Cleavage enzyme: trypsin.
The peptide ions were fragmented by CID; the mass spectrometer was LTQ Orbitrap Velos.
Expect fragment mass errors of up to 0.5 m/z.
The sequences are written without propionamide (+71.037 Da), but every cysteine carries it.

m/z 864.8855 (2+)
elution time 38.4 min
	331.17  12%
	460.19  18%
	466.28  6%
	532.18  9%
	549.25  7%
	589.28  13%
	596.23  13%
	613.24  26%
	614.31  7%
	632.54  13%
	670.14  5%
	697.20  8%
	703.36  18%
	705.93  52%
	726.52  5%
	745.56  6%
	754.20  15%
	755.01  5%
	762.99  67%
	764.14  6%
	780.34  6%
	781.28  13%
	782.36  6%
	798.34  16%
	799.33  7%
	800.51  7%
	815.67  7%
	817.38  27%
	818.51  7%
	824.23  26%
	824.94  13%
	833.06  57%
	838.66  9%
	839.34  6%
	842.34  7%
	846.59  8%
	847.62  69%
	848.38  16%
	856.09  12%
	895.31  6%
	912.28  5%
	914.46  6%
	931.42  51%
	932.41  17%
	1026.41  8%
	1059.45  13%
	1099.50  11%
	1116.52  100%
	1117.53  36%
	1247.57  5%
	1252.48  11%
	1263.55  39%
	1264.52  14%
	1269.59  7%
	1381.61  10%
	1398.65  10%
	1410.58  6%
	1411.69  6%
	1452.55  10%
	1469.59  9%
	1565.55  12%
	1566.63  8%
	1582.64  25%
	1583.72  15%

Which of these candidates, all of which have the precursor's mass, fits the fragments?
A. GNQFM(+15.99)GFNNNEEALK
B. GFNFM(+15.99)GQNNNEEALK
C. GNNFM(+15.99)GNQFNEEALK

Option B: GFNFM(+15.99)GQNNNEEALK. How many b and y ions does each candidate match? 14 for A, 23 for B and 9 for C.

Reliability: 0.99
Assignments:
331.17  y3
460.19  y4
589.28  y5
596.23  b5-NH3
613.24  b5
614.31  b5 isotope
632.54  y11++
670.14  b6
703.36  y6
705.93  y12++
762.99  y13++
780.34  b7-H2O
781.28  b7-NH3
782.36  b7-NH3 isotope
798.34  b7
800.51  y7-NH3
817.38  y7
818.51  y7 isotope
856.09  p-H2O++
895.31  b8-NH3
912.28  b8
914.46  y8-NH3
931.42  y8
932.41  y8 isotope
1026.41  b9
1059.45  y9
1099.50  y10-NH3
1116.52  y10
1117.53  y10 isotope
1252.48  b11-NH3
1263.55  y11
1264.52  y11 isotope
1269.59  b11
1398.65  b12
1410.58  y12
1411.69  y12 isotope
1452.55  b13-NH3
1469.59  b13
1565.55  b14-NH3
1566.63  b14-NH3 isotope
1582.64  b14
1583.72  b14 isotope